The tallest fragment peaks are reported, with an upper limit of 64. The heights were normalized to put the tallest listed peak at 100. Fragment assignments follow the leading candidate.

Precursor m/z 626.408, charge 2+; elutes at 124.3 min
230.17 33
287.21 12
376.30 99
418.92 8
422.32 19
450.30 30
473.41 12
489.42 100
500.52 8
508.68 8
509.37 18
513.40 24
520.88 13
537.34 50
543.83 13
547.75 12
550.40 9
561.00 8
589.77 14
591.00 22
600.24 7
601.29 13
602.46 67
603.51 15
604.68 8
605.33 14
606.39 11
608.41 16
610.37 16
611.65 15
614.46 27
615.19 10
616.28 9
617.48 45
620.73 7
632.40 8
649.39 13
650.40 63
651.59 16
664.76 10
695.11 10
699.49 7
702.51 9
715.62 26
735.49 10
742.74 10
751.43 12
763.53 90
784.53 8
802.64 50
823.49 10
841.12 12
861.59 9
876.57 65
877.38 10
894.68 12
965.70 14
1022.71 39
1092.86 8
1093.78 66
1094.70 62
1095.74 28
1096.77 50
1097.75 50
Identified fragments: 287.21 = b1 | 376.30 = y1 | 422.32 = a2 | 450.30 = b2 | 489.42 = y2 | 509.37 = a3 | 537.34 = b3 | 602.46 = y3 | 603.51 = y3 13C | 617.48 = prec-H2O(2+) | 632.40 = b4-H2O | 650.40 = b4 | 651.59 = b4 13C | 715.62 = y4 | 735.49 = a5 | 763.53 = b5 | 802.64 = y5 | 876.57 = b6 | 877.38 = b6 13C | 965.70 = y6
Match: [TMT6plex]-GYSLIIK[TMT6plex] - 0.99
PTMs: a TMT 6/10/11-plex tag on the N-terminus and a TMT 6/10/11-plex tag on K7
Formula: C54[13C]8H104N10[15N]2O14
Theoretical neutral mass: 1250.8004 Da
Protein match: Vascular endothelial growth factor receptor 1 (FLT1, P17948)
Position in protein: 387-393
Species: Homo sapiens
Neutral mass: 1250.801 Da
Residues whose order the peaks leave open: none

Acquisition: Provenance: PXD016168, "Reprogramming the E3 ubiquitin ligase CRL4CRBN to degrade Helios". Sample origin: Homo sapiens. Sample conditions: run type: fraction series; strain: Jurkat; material: cells; health: T-cell acute lymphoblastic leukemia cell line; time: 4 hours; tmt channels: vehicle (DMSO) x3, ALV1 1 µM, ALV2 1 µM; fraction: 19. Digested with trypsin. Mass spectrometer Orbitrap Fusion Lumos, fragmentation CID. Fragment masses are of low resolution, good to about 0.5 m/z.